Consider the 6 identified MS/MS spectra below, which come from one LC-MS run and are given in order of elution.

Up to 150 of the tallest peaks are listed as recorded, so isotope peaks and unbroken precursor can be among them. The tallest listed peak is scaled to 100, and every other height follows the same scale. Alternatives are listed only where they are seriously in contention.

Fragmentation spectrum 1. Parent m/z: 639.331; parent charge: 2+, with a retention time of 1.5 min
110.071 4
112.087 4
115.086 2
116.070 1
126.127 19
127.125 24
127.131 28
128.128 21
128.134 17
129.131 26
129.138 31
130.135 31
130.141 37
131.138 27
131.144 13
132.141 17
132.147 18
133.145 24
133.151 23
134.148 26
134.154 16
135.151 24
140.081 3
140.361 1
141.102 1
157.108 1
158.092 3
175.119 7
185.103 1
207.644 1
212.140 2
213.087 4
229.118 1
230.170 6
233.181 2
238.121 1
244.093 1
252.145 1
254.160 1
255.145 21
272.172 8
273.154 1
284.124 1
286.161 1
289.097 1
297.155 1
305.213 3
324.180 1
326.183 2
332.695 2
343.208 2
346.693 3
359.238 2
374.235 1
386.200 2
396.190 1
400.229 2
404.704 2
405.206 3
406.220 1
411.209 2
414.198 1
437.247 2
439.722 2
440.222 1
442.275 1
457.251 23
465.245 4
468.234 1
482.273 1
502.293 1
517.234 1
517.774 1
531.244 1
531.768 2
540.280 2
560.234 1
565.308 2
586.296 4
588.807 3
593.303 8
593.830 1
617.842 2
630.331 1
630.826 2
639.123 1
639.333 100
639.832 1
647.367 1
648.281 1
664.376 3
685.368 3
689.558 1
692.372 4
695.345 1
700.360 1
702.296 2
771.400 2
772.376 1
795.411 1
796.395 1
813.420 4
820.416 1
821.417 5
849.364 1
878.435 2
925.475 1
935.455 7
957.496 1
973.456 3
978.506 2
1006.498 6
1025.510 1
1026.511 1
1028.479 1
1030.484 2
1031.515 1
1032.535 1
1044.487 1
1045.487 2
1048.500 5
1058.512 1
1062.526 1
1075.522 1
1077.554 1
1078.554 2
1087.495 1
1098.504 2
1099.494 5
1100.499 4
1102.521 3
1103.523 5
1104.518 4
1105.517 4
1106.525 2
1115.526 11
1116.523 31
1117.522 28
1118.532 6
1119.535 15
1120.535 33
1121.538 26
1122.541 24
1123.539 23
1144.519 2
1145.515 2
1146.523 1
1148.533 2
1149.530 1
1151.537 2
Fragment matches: immonium R-17 (112.087), reporter ion (126.127), reporter ion (127.125), reporter ion (127.131), reporter ion (128.128), reporter ion (128.134), reporter ion (129.131), reporter ion (129.138), reporter ion (130.135), reporter ion (130.141), reporter ion (131.138), reporter ion (131.144), reporter ion (132.141), reporter ion (132.147), reporter ion (133.145), reporter ion (133.151), reporter ion (134.148), reporter ion (134.154), reporter ion (135.151), y1-18 (157.108), y1-17 (158.092), y1 (175.119), int(EGG) (244.093), y2-18 (254.160), y2-17 (255.145), y2 (272.172), tag ion (305.213), y3-17 (326.183), y3 (343.208), y4 (400.229), int(QVEG) (414.198), a1 (437.247), y5 (457.251), b1 (465.245), a2 (565.308), y6 (586.296), b2 (593.303), parent-18^2 (630.331), parent-17^2 (630.826), parent^2 (639.333), parent^2 M+1 (639.832), a3 (664.376), y7 (685.368), b3 (692.372), y8-18 (795.411), y8-17 (796.395), y8 (813.420), b4 (821.417), b5 (878.435), b6 (935.455), b7 (1006.498)
Suggested sequence: [TMTpro]-C[Carbamidomethyl]QVEGGAPR (firm)
Protein: Intercellular adhesion molecule 1 (ICAM1, P05362)
Protein positions: 135-143

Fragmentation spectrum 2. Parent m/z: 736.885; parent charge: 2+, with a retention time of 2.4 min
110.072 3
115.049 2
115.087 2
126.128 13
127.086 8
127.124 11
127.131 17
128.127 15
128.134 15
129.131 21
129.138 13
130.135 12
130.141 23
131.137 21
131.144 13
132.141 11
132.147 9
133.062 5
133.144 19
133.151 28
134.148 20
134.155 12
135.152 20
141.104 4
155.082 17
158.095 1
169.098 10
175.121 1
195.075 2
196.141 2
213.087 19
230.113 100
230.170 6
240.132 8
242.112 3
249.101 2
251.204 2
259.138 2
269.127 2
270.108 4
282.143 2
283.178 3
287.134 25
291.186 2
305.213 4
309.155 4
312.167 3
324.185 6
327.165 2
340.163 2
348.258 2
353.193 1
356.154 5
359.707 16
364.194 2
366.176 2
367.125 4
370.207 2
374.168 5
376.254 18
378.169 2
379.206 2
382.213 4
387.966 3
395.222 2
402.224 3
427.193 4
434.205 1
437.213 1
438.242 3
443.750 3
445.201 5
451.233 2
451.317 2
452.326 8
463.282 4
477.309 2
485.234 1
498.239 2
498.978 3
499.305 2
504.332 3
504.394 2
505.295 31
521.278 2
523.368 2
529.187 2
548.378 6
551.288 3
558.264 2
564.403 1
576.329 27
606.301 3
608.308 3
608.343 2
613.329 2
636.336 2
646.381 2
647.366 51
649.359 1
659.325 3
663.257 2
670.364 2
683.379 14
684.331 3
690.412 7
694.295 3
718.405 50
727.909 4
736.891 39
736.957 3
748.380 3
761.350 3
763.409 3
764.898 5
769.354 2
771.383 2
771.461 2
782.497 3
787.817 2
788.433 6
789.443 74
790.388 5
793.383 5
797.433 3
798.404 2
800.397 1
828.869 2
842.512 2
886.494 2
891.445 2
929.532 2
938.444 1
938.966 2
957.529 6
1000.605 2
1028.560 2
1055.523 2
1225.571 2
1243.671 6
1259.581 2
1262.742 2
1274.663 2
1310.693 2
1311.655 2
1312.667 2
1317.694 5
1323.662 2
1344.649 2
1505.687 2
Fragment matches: reporter ion (126.128), reporter ion (127.124), reporter ion (127.131), reporter ion (128.127), reporter ion (128.134), reporter ion (129.131), reporter ion (129.138), reporter ion (130.135), reporter ion (130.141), reporter ion (131.137), reporter ion (131.144), reporter ion (132.141), reporter ion (132.147), reporter ion (133.144), reporter ion (133.151), reporter ion (134.148), reporter ion (134.155), reporter ion (135.152), y1-17 (158.095), y1 (175.121), tag ion (305.213), y3-17 (312.167), a1 (348.258), b1 (376.254), b2 (463.282), y5 (499.305), y7 (683.379), b5 (790.388), y8 (798.404)
Suggested sequence: [TMTpro]-ASPDDPSGLPGR (good)
Protein: Protein mono-ADP-ribosyltransferase PARP10 (PARP10, Q53GL7)
Protein positions: 1010-1021

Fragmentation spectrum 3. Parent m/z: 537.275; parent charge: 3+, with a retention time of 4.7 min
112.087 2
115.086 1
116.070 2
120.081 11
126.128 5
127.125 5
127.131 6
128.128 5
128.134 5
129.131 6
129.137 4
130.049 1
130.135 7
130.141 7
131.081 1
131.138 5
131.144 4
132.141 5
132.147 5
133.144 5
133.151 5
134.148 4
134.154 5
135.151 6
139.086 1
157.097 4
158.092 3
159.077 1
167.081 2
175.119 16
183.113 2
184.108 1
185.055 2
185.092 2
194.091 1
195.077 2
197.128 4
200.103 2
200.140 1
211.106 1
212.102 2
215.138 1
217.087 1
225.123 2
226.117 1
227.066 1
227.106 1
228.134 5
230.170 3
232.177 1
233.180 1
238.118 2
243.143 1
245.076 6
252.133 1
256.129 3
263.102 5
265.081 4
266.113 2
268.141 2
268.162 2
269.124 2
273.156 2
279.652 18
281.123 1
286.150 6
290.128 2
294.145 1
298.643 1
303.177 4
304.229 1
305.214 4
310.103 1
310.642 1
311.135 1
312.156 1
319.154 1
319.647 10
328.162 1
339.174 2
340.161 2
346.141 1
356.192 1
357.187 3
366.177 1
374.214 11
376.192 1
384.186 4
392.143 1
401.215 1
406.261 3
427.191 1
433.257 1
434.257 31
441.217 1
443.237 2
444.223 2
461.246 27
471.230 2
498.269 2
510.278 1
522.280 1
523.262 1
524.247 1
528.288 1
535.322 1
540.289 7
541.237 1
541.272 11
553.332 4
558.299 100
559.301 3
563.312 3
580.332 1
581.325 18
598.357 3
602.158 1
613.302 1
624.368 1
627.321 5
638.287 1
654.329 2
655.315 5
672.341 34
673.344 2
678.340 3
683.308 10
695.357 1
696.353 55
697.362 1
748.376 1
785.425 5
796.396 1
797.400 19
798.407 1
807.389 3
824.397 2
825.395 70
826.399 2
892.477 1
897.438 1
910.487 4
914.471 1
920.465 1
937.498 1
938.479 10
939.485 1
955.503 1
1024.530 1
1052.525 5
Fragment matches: immonium R-17 (112.087), immonium F (120.081), reporter ion (126.128), reporter ion (127.125), reporter ion (127.131), reporter ion (128.128), reporter ion (128.134), reporter ion (129.131), reporter ion (129.137), reporter ion (130.135), reporter ion (130.141), int(SA-28) (131.081), reporter ion (131.138), reporter ion (131.144), reporter ion (132.141), reporter ion (132.147), reporter ion (133.144), reporter ion (133.151), reporter ion (134.148), reporter ion (134.154), reporter ion (135.151), int(PS-28) (157.097), y1-17 (158.092), int(SA) (159.077), int(PS-18) (167.081), y1 (175.119), int(NP-28) (184.108), int(PS) (185.092), int(AQ) (200.103), int(LN-28) (200.140), int(NP) (212.102), int(DE-18) (227.066), int(LN) (228.134), int(PSA-18) (238.118), int(DE) (245.076), int(PSA) (256.129), int(FD) (263.102), y5^2 (279.652), y2-17 (286.150), y2 (303.177), tag ion (305.214), y6-17^2 (328.162), y3-17 (357.187), y3 (374.214), int(PSAQ) (384.186), int(FDE) (392.143), a1 (406.261), b1 (434.257), y4-18 (443.237), y4-17 (444.223), y4 (461.246), y5-18 (540.289), y5-17 (541.272), a2 (553.332), y5 (558.299), y5 M+1 (559.301), b2-18 (563.312), b2 (581.325), y6-18 (654.329), y6-17 (655.315), y6 (672.341), y6 M+1 (673.344), b3-18 (678.340), b3 (696.353), b3 M+1 (697.362), y7 (785.425), a4 (797.400), a4 M+1 (798.407), b4-18 (807.389), b4 (825.395), b4 M+1 (826.399), y8-17 (897.438), a5 (910.487), y8 (914.471), b5-18 (920.465), b5 (938.479), b5 M+1 (939.485), a6 (1024.530), b6 (1052.525)
Suggested sequence: [TMTpro]-EFDELNPSAQR (firm)
Protein: Sarcoplasmic/endoplasmic reticulum calcium ATPase 2 (ATP2A2, P16615)
Protein positions: 656-666

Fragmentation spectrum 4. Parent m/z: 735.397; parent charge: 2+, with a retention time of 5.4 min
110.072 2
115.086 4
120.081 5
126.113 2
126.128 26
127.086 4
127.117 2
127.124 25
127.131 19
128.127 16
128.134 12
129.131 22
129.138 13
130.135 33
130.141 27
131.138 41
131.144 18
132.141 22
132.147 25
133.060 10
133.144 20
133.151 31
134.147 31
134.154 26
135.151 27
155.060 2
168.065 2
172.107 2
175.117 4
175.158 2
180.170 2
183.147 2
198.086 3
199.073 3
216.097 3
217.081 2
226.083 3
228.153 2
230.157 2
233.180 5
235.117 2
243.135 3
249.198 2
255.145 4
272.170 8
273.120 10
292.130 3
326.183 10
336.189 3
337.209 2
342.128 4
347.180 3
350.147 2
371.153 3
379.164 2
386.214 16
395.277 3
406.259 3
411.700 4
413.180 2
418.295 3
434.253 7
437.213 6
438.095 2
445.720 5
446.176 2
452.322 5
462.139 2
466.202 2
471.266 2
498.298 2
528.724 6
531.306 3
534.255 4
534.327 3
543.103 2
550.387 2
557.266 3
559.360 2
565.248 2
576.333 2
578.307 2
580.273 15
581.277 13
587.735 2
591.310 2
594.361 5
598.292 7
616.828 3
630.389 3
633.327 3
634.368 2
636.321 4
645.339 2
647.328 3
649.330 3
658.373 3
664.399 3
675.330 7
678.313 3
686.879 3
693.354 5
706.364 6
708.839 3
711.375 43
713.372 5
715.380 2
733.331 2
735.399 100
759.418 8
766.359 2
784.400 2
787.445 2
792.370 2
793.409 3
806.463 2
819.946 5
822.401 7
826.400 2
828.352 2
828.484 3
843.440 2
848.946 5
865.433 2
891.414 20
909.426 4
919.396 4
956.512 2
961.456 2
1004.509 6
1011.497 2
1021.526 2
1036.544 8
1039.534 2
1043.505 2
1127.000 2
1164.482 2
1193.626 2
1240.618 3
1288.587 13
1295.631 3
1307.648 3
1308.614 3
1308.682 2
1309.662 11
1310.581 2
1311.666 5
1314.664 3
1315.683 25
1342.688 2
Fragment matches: reporter ion (126.128), reporter ion (127.124), reporter ion (127.131), reporter ion (128.127), reporter ion (128.134), reporter ion (129.131), reporter ion (129.138), reporter ion (130.135), reporter ion (130.141), reporter ion (131.138), reporter ion (131.144), reporter ion (132.141), reporter ion (132.147), reporter ion (133.144), reporter ion (133.151), reporter ion (134.147), reporter ion (134.154), reporter ion (135.151), y1 (175.117), y2-17 (255.145), y2 (272.170), y3 (386.214), a1 (406.259), b1 (434.253), b2 (531.306), y5-18 (580.273), y5 (598.292), y6 (711.375), parent^2 (735.399), b4 (759.418), y7 (826.400), y9 (1036.544)
Suggested sequence: [TMTpro]-EPLDLPDNPR (firm)
Protein: Charged multivesicular body protein 7 (CHMP7, Q8WUX9)
Protein positions: 394-403

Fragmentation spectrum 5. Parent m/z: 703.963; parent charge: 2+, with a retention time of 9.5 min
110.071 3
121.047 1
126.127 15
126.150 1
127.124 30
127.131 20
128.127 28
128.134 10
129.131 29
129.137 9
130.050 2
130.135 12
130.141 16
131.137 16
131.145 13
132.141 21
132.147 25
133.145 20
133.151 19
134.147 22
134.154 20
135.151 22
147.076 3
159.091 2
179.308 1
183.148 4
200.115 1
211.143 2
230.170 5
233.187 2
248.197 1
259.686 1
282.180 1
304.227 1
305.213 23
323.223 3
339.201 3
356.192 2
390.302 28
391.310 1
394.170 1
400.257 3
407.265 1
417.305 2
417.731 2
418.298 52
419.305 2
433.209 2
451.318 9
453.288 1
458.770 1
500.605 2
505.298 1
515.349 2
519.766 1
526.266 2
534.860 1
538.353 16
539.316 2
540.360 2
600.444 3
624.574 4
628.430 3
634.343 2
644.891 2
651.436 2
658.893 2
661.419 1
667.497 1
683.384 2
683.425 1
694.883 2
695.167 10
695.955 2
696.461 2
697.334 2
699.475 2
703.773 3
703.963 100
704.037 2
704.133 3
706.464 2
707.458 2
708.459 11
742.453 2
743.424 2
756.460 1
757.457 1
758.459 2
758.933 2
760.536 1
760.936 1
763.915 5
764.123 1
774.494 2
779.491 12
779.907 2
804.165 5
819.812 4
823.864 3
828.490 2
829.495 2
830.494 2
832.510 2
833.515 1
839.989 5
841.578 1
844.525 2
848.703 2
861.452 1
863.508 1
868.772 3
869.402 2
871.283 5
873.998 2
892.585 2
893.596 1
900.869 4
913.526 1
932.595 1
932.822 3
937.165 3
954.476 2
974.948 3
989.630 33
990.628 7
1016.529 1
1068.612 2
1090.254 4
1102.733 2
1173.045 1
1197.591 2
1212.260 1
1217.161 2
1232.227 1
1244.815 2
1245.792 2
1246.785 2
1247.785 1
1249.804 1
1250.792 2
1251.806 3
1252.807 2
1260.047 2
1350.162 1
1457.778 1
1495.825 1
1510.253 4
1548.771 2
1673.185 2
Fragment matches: reporter ion (126.127), reporter ion (127.124), reporter ion (127.131), reporter ion (128.127), reporter ion (128.134), reporter ion (129.131), reporter ion (129.137), reporter ion (130.135), reporter ion (130.141), reporter ion (131.137), reporter ion (131.145), reporter ion (132.141), reporter ion (132.147), reporter ion (133.145), reporter ion (133.151), reporter ion (134.147), reporter ion (134.154), reporter ion (135.151), int(PL-28) (183.148), int(PL) (211.143), int(PLA) (282.180), tag ion (305.213), int(PLAG) (339.201), a1 (390.302), b1 (418.298), b1 M+1 (419.305), y1 (451.318), b2 (515.349), y2 (538.353), int(PLAGLS) (539.316), a3 (600.444), b3 (628.430), y3 (651.436), b4 (699.475), parent^2 (703.963), y4 (708.459), y5 (779.491), y6 (892.585), y6 M+1 (893.596), y7 (989.630), y7 M+1 (990.628)
Suggested sequence: [TMTpro]-IPLAGLSK[TMTpro] (firm)
Protein: Rap1 GTPase-activating protein 2 (RAP1GAP2, Q684P5)
Protein positions: 209-216

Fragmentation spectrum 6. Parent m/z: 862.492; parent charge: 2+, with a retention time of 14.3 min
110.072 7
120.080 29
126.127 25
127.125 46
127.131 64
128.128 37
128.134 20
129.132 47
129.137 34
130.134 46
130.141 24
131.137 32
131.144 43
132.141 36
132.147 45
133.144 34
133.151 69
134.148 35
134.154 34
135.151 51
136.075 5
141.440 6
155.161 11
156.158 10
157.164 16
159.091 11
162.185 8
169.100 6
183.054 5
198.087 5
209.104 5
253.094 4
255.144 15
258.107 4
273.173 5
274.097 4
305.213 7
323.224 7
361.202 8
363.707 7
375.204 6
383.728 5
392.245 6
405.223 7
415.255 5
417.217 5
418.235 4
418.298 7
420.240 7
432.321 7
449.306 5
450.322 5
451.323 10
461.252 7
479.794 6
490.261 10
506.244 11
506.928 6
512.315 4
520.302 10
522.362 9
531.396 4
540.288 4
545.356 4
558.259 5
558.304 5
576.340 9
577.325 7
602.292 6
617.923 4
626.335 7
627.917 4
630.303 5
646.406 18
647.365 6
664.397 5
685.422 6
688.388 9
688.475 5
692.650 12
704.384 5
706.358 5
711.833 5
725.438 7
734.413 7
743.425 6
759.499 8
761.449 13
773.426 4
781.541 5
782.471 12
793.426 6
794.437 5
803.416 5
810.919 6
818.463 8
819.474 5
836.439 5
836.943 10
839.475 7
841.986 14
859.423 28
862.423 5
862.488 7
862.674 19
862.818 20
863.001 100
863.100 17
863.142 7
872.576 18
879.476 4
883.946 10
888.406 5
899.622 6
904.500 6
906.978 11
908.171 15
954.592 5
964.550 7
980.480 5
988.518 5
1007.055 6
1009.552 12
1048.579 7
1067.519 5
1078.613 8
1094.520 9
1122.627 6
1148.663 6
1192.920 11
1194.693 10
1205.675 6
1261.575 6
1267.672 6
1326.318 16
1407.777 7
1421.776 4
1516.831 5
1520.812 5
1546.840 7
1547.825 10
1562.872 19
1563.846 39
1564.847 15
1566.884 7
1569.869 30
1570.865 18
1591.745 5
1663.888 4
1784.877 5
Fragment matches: immonium F (120.080), reporter ion (126.127), reporter ion (127.125), reporter ion (127.131), reporter ion (128.128), reporter ion (128.134), reporter ion (129.132), reporter ion (129.137), reporter ion (130.134), reporter ion (130.141), reporter ion (131.137), reporter ion (131.144), reporter ion (132.141), reporter ion (132.147), reporter ion (133.144), reporter ion (133.151), reporter ion (134.148), reporter ion (134.154), reporter ion (135.151), y2-17 (255.144), tag ion (305.213), b1 (392.245), b2 (520.302), y5-17 (558.304), b3 (577.325), b5-18 (743.425), b5 (761.449), y7 (793.426), b6 (818.463), parent^2 (862.488), b8 (1078.613)
Suggested sequence: [TMTpro]-SQGLAGLFAGVFPR (good)
Protein: Mitochondrial S-adenosylmethionine carrier protein (SLC25A26, Q70HW3)
Protein positions: 231-244

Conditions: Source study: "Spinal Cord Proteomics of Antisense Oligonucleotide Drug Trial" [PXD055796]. The sample material stems from Homo sapiens. The sample: run type: fraction series; material: spinal cord tissue; extract: high-pH reversed-phase peptide fraction; fraction: 43. Enzyme used for proteolysis: trypsin. Spectra from Orbitrap Astral, fragmentation method HCD.